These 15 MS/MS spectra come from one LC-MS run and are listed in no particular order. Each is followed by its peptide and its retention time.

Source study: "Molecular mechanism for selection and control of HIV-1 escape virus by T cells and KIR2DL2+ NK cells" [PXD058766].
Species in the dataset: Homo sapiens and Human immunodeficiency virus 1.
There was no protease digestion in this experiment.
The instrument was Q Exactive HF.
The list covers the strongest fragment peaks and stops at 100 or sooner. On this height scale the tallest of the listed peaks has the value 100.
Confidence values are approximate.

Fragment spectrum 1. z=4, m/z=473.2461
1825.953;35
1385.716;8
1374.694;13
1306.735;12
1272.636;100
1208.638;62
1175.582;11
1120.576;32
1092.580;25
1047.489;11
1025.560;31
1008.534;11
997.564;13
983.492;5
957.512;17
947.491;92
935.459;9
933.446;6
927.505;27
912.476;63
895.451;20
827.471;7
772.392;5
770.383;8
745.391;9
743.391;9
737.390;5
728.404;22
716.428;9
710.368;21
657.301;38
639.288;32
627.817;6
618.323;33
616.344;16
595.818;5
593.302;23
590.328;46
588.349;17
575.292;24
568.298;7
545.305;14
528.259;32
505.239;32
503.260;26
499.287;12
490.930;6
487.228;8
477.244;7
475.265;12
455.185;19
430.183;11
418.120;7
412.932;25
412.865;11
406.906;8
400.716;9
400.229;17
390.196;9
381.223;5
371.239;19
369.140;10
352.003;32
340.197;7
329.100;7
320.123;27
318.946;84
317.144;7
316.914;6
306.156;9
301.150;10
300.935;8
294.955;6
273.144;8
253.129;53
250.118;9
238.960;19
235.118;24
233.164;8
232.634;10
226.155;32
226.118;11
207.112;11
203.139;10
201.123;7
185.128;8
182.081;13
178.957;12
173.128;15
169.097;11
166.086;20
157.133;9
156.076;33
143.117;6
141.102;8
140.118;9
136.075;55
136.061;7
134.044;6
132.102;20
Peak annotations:
1272.64 → y_10
1208.64 → y_10-CH4SO
136.08 → immonium Y
253.13 → y_2
590.33 → a_6
657.30 → y_5
618.32 → b_6
156.08 → y_1
1120.58 → b_10
639.29 → y_5-H2O
505.24 → b_5
528.26 → y_4
320.12 → internal-DGF
503.26 → internal-PKNY
1092.58 → a_10
235.12 → y_2-H2O
593.30 → y_5-CH4SO
957.51 → b_9
616.34 → internal-PKNYI
1047.49 → y_8
1175.58 → y_9
169.10 → b_2-NH3
301.15 → b_3
487.23 → b_5-H2O
1385.72 → y_11
770.38 → y_6
340.20 → internal-PKN
477.24 → a_5
933.45 → y_7
627.82 → y_10-H2O++
381.22 → y_3
983.49 → y_8-CH4SO
Assignment: GKDGFIPKNYIEM[+15.9949]KPH
Probability correct: 99%
RT (min): 41.4

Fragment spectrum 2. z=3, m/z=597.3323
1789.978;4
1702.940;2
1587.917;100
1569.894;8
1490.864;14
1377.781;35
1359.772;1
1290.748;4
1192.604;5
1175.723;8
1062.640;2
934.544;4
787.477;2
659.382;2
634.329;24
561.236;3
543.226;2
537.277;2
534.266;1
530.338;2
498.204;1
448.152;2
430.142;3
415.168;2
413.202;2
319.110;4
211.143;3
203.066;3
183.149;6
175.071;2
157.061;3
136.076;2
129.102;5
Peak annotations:
1587.92 → y_14
1377.78 → y_12
1490.86 → y_13
1175.72 → y_10
1569.89 → y_14-H2O
183.15 → internal-PL-CO
1789.98 → p
1290.75 → y_11
934.54 → y_8
203.07 → b_2
211.14 → internal-PL
659.38 → y_6
1702.94 → y_15
175.07 → a_2
1062.64 → y_9
787.48 → y_7
413.20 → b_4
530.34 → y_5
1359.77 → y_12-H2O
Assignment: SDPLSDLKFKEVKRAG
Probability correct: 99%
RT (min): 44.9

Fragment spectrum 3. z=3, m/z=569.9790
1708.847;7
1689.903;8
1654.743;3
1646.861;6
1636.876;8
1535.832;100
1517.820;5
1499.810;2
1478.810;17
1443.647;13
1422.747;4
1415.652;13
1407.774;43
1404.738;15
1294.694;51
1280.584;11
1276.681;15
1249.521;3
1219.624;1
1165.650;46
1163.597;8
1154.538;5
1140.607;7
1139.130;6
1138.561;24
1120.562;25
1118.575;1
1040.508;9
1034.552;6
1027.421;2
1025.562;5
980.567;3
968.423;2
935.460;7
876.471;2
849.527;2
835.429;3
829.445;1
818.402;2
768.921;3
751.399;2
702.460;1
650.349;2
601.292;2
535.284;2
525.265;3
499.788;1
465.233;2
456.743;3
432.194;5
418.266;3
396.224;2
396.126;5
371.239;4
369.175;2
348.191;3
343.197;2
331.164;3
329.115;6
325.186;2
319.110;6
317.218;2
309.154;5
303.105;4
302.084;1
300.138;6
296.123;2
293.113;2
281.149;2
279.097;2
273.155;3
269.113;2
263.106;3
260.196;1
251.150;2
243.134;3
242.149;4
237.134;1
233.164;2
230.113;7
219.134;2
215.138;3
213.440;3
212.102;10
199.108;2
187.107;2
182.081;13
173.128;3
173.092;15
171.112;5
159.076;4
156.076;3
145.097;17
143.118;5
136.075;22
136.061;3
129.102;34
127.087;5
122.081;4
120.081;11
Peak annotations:
1535.83 → y_14
1294.69 → y_11
1165.65 → y_10
1407.77 → y_12
1478.81 → y_13
145.10 → a_2
1276.68 → y_11-H2O
173.09 → b_2
120.08 → immonium F
212.10 → b_3-H2O
1636.88 → y_15
230.11 → b_3
1517.82 → y_14-H2O
242.15 → internal-GAL
159.08 → internal-TG
243.13 → internal-LE
525.27 → b_6-H2O
215.14 → internal-LE-CO
418.27 → y_4
980.57 → y_8
317.22 → y_3
849.53 → y_7
343.20 → internal-TGAL
396.22 → b_5-H2O
260.20 → y_2
702.46 → y_6
Assignment: ATGALEGQMFRKTGKL
Probability correct: 99%
RT (min): 43.8

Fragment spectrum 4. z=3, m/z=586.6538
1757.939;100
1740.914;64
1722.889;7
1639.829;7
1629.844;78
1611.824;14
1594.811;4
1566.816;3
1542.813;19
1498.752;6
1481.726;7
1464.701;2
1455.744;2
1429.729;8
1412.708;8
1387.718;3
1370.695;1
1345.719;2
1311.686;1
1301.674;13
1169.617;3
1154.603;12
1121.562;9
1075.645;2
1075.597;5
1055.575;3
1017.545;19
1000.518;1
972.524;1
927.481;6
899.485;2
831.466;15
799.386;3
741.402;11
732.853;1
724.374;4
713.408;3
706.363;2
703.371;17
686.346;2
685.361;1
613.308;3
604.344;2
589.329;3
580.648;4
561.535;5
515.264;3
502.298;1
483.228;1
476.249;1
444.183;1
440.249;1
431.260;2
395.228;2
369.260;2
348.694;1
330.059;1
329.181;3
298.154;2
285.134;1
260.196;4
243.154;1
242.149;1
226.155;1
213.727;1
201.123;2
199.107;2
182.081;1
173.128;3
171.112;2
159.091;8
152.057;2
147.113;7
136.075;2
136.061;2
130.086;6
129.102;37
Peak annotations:
1757.94 → p
1629.84 → y_13
129.10 → y_1-H2O
1017.55 → y_8
1542.81 → y_12
703.37 → y_6
831.47 → y_7
1611.82 → b_13
1301.67 → y_10
1154.60 → y_9
741.40 → b_6
1412.71 → y_11-NH3
1429.73 → y_11
159.09 → immonium W
1481.73 → b_12-NH3
147.11 → y_1
927.48 → b_7
1498.75 → b_12
130.09 → y_1-NH3
1594.81 → b_13-NH3
580.65 → p-H2O+++
260.20 → y_2
724.37 → b_6-NH3
589.33 → y_5
1055.58 → b_8
713.41 → a_6
1169.62 → b_9
173.13 → internal-SI-CO
329.18 → internal-SIQ
199.11 → b_2-NH3
706.36 → y_11-H2O++
201.12 → internal-SI
899.49 → a_7
686.35 → y_6-NH3
604.34 → b_5
285.13 → internal-FH
502.30 → y_4
1370.70 → b_11
444.18 → internal-NSNQ
685.36 → y_6-H2O
440.25 → b_4-NH3
242.15 → internal-IQ
1000.52 → y_8-NH3
476.25 → internal-SIQF
Assignment: KSIQFHWKNSNQIK
Probability correct: 99%
RT (min): 36.6

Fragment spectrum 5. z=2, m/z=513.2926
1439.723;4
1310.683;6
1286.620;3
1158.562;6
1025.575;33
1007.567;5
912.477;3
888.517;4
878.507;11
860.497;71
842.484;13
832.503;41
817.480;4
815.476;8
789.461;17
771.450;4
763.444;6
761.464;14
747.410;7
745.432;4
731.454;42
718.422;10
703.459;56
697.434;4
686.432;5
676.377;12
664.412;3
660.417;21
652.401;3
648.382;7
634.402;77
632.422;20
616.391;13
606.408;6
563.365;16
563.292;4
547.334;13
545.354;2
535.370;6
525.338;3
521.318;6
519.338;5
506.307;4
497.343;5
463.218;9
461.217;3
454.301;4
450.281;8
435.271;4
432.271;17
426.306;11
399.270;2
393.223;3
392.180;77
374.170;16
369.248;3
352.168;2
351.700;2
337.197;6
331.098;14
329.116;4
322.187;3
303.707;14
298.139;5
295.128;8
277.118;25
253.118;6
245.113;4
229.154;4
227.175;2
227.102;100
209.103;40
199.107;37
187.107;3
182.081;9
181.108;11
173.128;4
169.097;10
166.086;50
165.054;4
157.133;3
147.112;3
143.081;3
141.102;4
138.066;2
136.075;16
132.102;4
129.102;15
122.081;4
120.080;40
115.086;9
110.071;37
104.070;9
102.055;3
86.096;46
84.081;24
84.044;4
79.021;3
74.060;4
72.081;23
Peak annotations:
227.10 → internal-PE
392.18 → y_3
634.40 → b_6
860.50 → b_8
703.46 → a_7
166.09 → y_1
86.10 → immonium L/I
731.45 → b_7
832.50 → a_8
209.10 → b_2
120.08 → immonium F
110.07 → immonium H
199.11 → internal-PE-CO
1025.58 → p
277.12 → y_2-H2O
84.08 → immonium K-NH3
432.27 → b_4-H2O
374.17 → y_3-H2O
563.37 → b_5
616.39 → b_6-H2O
842.48 → b_8-H2O
181.11 → a_2
426.31 → internal-AKLL
169.10 → internal-AP
463.22 → y_4
295.13 → y_2
450.28 → b_4
606.41 → a_6
535.37 → a_5
337.20 → b_3
298.14 → internal-APE
817.48 → y_7
84.04 → immonium E-H2O
888.52 → y_8
141.10 → internal-AP-CO
102.06 → immonium E
227.18 → internal-LL
545.35 → b_5-H2O
Assignment: HAKLLAPEF
Probability correct: 99%
RT (min): 48.3

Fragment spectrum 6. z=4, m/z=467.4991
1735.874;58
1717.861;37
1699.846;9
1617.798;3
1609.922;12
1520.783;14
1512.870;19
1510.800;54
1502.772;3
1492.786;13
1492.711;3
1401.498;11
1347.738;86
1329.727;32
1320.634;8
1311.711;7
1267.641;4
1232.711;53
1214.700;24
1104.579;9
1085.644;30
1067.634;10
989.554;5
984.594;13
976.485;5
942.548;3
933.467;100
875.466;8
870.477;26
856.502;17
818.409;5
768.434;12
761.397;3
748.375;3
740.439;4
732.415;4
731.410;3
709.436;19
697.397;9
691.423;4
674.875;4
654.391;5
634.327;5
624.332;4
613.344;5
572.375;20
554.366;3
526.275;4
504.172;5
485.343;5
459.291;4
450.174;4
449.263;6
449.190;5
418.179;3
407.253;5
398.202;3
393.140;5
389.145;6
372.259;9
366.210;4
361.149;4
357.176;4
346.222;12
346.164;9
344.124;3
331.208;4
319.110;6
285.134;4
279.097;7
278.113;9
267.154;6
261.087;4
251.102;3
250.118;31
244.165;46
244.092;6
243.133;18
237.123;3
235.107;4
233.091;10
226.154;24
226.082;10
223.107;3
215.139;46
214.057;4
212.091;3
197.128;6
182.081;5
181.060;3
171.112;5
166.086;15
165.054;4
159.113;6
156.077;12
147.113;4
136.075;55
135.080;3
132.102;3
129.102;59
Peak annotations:
1347.74 → y_11
129.10 → y_1-H2O
1735.87 → y_14-H2O
136.08 → immonium Y
1510.80 → y_12
1232.71 → y_10
244.17 → y_2
215.14 → a_2
1329.73 → y_11-H2O
250.12 → internal-NY-CO
1085.64 → y_9
1214.70 → y_10-H2O
226.15 → y_2-H2O
572.38 → y_5
709.44 → y_6
243.13 → b_2
856.50 → y_7
1492.79 → y_12-H2O
984.59 → y_8
226.08 → internal-EN-H2O
1067.63 → y_9-H2O
372.26 → y_3
278.11 → internal-NY
279.10 → internal-YD
244.09 → internal-EN
485.34 → y_4
393.14 → internal-NYD
147.11 → y_1
691.42 → y_6-H2O
285.13 → internal-FH
357.18 → b_3
554.37 → y_5-H2O
251.10 → internal-YD-CO
Assignment: LENYDFTKFHSLKPK
Probability correct: 99%
RT (min): 47.1

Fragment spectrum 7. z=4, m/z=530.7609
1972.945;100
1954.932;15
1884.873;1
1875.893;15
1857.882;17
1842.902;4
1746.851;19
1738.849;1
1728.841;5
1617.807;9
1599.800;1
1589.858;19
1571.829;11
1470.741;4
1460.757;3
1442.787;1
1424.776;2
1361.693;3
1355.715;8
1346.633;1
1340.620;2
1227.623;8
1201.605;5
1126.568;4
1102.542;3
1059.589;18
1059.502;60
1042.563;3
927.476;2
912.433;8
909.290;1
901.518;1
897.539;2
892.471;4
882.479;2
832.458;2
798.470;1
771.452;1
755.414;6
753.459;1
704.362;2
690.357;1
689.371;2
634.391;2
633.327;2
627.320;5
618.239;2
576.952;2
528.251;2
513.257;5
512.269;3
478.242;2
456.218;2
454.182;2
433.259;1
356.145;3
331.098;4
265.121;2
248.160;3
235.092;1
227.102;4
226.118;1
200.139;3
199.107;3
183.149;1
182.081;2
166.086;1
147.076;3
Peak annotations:
1972.95 → b_16
1746.85 → y_14
1857.88 → y_15-H2O
1875.89 → y_15
1617.81 → y_13
1227.62 → y_10
1355.72 → y_11
755.41 → y_6
627.32 → y_5
1728.84 → y_14-H2O
892.47 → y_7
227.10 → internal-PE
1470.74 → y_12
1126.57 → y_9
199.11 → internal-PE-CO
356.15 → internal-PEE
528.25 → y_4
618.24 → internal-PEEFD
1599.80 → y_13-H2O
235.09 → y_2
Assignment: FPEEFDKTSFHKVRHSE
Probability correct: 99%
RT (min): 38.7

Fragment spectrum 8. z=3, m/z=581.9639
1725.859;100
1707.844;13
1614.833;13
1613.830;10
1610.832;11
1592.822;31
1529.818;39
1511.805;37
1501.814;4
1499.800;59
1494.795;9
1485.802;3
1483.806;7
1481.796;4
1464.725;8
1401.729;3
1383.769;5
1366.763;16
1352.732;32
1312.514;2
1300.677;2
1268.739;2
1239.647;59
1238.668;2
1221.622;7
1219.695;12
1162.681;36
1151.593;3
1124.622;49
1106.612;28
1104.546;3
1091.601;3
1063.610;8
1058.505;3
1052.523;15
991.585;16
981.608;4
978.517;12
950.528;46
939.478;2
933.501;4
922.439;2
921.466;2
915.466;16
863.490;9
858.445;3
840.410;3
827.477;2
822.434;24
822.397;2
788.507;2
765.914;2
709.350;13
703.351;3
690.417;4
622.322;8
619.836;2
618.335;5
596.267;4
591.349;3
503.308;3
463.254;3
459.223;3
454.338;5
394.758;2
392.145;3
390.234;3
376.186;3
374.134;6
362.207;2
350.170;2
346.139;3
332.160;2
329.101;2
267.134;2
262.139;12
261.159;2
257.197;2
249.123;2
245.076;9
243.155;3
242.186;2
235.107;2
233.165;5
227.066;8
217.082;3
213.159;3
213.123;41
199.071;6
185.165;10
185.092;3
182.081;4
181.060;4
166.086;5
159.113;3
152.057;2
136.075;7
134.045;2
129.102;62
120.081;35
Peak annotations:
1239.65 → y_10
1499.80 → y_12
1124.62 → y_9
120.08 → immonium F
1352.73 → y_11
1592.82 → b_13-H2O
1106.61 → y_9-H2O
1614.83 → y_13
262.14 → y_2
1610.83 → b_13
245.08 → b_2
227.07 → b_2-H2O
622.32 → y_5
1464.73 → b_12-H2O
374.13 → b_3-H2O
1481.80 → y_12-H2O
390.23 → y_3
503.31 → internal-ARFK
217.08 → a_2
1104.55 → b_9-H2O
376.19 → internal-DFL
392.15 → b_3
134.05 → y_1
Assignment: EDFLDARFKTMKKD
Probability correct: 99%
RT (min): 45.9

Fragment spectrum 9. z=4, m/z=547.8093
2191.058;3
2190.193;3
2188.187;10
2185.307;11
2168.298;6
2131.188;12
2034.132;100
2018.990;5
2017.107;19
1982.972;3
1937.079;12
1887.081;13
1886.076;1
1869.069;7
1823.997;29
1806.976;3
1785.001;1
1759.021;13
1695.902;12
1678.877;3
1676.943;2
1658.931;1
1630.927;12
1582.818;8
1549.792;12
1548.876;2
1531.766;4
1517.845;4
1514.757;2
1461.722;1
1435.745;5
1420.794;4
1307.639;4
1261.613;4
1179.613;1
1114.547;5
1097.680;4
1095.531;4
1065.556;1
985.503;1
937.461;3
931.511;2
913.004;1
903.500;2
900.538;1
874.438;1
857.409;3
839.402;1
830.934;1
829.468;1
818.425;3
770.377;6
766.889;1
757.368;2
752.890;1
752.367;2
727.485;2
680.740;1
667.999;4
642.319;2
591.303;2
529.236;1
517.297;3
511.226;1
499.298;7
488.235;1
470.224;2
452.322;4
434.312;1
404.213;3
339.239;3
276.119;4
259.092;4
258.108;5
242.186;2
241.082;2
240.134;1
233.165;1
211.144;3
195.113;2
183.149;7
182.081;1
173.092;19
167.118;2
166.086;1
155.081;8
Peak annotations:
2034.13 → y_16
1824.00 → y_14
2017.11 → y_16-NH3
2131.19 → y_17
1937.08 → y_15
1695.90 → y_13
155.08 → b_2
1582.82 → y_12
183.15 → internal-PL-CO
499.30 → internal-KNQK
258.11 → y_2-H2O
1435.75 → y_11
259.09 → y_2-NH3
452.32 → internal-PLKL
276.12 → y_2
1678.88 → y_13-NH3
1806.98 → y_14-NH3
937.46 → y_7
211.14 → internal-PL
404.21 → y_3
517.30 → y_4
339.24 → internal-PLK
242.19 → internal-LK
727.49 → internal-PLKLFK
903.50 → y_14-H2O++
195.11 → internal-PP
757.37 → y_6-NH3
167.12 → internal-PP-CO
1785.00 → b_15
1065.56 → y_8
Assignment: GPPLKLFKNQKYQELKQE
Probability correct: 99%
RT (min): 42.8

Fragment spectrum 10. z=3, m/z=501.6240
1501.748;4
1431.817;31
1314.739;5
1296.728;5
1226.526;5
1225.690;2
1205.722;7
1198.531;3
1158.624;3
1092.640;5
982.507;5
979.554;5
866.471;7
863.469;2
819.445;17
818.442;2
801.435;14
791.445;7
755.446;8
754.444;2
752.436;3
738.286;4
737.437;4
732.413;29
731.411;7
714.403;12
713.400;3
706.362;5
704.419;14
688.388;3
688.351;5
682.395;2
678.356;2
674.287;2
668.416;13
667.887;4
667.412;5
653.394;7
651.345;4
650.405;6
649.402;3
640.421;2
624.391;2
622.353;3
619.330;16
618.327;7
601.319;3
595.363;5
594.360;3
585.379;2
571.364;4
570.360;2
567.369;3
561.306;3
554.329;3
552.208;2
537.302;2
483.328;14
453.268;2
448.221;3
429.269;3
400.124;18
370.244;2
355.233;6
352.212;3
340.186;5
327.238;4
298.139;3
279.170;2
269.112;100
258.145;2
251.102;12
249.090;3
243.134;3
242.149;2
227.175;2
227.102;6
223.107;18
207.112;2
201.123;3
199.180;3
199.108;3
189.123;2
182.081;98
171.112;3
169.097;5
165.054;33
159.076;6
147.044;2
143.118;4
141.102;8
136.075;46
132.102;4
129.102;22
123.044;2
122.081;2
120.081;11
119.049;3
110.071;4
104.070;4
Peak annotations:
136.08 → immonium Y
1431.82 → y_13
141.10 → a_2
866.47 → y_8
1205.72 → y_11
979.55 → y_9
1092.64 → y_10
1314.74 → b_12
1296.73 → b_12-H2O
169.10 → b_2
667.89 → y_12++
651.35 → y_6
298.14 → b_3
594.36 → y_11-H2O++
171.11 → y_2-H2O
189.12 → y_2
Assignment: APEIILSKGYNKAV
Probability correct: 99%
RT (min): 48.0

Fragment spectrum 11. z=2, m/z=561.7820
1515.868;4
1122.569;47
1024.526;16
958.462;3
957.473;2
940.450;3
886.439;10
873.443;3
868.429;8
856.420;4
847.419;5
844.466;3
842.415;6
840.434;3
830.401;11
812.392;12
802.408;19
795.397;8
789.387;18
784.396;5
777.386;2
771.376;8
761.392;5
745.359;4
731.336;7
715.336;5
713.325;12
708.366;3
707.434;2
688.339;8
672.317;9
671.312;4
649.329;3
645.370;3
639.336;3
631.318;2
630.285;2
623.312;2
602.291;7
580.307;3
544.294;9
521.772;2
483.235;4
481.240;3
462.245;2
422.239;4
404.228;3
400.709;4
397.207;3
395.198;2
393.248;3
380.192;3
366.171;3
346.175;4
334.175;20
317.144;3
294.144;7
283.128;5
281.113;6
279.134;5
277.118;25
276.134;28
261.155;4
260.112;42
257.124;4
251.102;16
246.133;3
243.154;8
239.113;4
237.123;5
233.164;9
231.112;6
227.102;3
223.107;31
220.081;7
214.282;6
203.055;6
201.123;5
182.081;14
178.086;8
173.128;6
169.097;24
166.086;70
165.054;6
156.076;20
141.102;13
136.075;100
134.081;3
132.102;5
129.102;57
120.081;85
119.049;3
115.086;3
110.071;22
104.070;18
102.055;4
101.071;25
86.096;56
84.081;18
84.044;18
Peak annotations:
120.08 → immonium F
166.09 → y_1
334.18 → y_3
84.04 → immonium E-H2O
789.39 → b_7
886.44 → b_8
868.43 → b_8-H2O
688.34 → b_6
771.38 → b_7-H2O
761.39 → a_7
237.12 → y_2
102.06 → immonium E
671.31 → b_6-NH3
940.45 → b_9-NH3
957.47 → b_9
462.25 → b_4
395.20 → b_7++
Assignment: SARFPETPAF
Probability correct: 99%
RT (min): 57.6

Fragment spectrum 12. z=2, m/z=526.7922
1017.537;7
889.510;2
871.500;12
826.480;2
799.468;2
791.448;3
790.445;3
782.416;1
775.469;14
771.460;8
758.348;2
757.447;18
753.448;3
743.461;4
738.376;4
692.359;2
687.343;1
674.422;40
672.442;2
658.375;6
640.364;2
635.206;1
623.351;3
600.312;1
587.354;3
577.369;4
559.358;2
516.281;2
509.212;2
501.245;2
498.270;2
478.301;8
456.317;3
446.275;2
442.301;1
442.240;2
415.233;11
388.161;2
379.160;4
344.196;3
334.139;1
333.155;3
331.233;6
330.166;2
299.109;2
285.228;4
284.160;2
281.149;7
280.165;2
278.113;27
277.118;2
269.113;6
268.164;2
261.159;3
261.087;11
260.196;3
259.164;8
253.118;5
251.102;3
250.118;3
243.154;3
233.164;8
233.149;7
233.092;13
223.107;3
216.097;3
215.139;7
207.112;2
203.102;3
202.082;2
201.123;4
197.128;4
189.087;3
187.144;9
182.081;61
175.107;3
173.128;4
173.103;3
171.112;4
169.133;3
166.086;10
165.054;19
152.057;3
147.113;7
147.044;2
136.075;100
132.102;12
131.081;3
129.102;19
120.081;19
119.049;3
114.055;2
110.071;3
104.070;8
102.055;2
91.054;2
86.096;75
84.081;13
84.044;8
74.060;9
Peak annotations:
136.08 → immonium Y
86.10 → immonium L/I
674.42 → y_6
278.11 → b_2
120.08 → immonium F
129.10 → y_1-H2O
775.47 → y_7
84.08 → immonium K-NH3
871.50 → y_8-H2O
261.09 → b_2-NH3
415.23 → internal-PVFA
74.06 → immonium T
478.30 → y_4
147.11 → y_1
331.23 → y_3
379.16 → b_3
577.37 → y_5
197.13 → internal-PV
250.12 → a_2
260.20 → y_2
344.20 → internal-PVF
216.10 → internal-NT
169.13 → internal-PV-CO
889.51 → y_8
Assignment: YNTPVFAIK
Probability correct: 99%
RT (min): 56.7

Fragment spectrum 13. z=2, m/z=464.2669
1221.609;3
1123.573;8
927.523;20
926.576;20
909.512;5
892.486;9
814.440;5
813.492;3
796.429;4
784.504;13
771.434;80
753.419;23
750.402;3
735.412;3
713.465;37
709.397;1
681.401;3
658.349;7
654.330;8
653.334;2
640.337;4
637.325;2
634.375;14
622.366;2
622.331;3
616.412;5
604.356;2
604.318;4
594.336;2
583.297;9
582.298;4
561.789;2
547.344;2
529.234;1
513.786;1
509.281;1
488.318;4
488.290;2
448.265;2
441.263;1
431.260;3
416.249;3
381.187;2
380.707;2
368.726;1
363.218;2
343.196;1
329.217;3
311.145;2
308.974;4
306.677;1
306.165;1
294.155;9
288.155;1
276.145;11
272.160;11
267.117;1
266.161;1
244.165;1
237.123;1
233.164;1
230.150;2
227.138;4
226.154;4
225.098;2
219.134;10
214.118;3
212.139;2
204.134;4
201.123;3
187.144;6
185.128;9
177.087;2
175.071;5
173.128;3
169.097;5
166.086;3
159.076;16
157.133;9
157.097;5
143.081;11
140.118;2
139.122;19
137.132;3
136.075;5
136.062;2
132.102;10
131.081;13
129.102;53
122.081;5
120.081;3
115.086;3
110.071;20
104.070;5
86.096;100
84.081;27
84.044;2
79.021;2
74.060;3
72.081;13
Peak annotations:
86.10 → immonium L/I
771.43 → y_7
129.10 → a_2
84.08 → immonium K-NH3
753.42 → y_7-H2O
927.52 → p
110.07 → immonium H
634.38 → y_6
72.08 → immonium V
276.15 → b_3-H2O
132.10 → y_1
219.13 → y_2
294.16 → b_3
157.10 → b_2
175.07 → internal-SS
796.43 → b_8
681.40 → a_7
201.12 → y_2-H2O
416.25 → internal-SKIS
329.22 → internal-SKI
604.36 → b_6-H2O
622.37 → b_6
381.19 → b_4
547.34 → y_5
225.10 → internal-HS
288.16 → y_3-H2O
306.17 → y_3
509.28 → b_5
266.16 → a_3
709.40 → b_7
Assignment: GVHSKISSL
Probability correct: 99%
RT (min): 32.6

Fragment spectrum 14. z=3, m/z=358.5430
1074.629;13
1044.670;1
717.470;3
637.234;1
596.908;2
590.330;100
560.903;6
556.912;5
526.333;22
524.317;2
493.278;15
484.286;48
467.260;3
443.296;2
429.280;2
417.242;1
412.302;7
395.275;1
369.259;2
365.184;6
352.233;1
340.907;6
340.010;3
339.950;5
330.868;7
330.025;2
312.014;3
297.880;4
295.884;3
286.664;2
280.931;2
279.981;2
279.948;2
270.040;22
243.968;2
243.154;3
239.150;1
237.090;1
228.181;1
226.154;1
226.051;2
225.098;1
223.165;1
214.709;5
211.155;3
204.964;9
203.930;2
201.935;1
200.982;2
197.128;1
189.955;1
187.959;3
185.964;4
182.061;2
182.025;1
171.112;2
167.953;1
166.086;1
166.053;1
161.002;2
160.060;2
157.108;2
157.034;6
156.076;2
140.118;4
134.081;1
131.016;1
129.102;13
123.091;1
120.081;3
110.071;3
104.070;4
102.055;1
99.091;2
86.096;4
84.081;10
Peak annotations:
590.33 → y_5
484.29 → b_4
526.33 → y_5-CH4SO
493.28 → y_4
84.08 → immonium K-NH3
365.18 → y_3
86.10 → immonium L/I
120.08 → b_2-NH3++
467.26 → b_4-NH3
369.26 → b_3
429.28 → y_4-CH4SO
239.15 → b_2-NH3
237.09 → y_2
166.05 → y_1
228.18 → a_2
352.23 → b_3-NH3
226.15 → internal-PK
102.06 → y_1-CH4SO
Assignment: RVIDPKKAM[+15.9949]
Probability correct: 99%
RT (min): 24.6

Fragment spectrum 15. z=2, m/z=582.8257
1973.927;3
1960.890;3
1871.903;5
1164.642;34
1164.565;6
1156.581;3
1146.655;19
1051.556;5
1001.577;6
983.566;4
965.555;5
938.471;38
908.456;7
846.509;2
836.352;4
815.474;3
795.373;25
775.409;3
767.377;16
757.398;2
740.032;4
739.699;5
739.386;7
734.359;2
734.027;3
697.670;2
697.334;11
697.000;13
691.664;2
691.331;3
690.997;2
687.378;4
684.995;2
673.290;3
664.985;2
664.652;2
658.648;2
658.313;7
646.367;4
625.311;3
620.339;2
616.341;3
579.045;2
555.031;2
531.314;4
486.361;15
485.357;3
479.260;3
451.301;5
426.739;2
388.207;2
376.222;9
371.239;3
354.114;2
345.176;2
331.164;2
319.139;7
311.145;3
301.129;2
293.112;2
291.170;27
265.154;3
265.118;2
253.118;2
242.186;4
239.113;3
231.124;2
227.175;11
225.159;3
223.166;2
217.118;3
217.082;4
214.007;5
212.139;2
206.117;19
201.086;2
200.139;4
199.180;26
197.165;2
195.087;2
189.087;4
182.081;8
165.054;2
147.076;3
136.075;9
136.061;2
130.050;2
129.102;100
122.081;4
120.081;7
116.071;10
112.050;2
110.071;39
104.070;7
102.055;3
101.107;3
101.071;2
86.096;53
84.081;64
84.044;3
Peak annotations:
84.08 → immonium K-NH3
86.10 → immonium L/I
110.07 → immonium H
938.47 → y_7
1164.64 → p
199.18 → a_2
227.18 → b_2
136.08 → immonium Y
182.08 → y_1
319.14 → y_2
965.56 → b_8-H2O
1051.56 → y_8
646.37 → y_5
983.57 → b_8
775.41 → y_6
102.06 → immonium E
84.04 → immonium E-H2O
101.11 → immonium K
846.51 → b_7
301.13 → y_2-H2O
388.21 → y_6++
757.40 → y_6-H2O
Assignment: LIYEKAKHY
Probability correct: 99%
RT (min): 31.6